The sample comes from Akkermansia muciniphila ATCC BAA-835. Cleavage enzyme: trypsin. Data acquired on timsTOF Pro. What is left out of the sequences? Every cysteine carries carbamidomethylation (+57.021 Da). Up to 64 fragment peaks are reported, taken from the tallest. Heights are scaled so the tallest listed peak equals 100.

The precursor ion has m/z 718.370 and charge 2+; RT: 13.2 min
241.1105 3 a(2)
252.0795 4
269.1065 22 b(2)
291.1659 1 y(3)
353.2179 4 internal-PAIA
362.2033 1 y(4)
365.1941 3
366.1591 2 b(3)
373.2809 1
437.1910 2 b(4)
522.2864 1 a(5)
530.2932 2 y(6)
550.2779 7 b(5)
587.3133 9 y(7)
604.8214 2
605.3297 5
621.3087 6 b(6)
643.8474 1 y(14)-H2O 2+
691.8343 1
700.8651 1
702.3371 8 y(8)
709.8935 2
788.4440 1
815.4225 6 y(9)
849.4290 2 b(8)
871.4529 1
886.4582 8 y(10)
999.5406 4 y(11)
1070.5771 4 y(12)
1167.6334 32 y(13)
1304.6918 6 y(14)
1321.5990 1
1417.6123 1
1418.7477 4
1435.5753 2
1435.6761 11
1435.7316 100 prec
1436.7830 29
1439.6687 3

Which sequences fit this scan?
MHPAIAIDGPAASGK
Conf.: confident
Other candidates: none found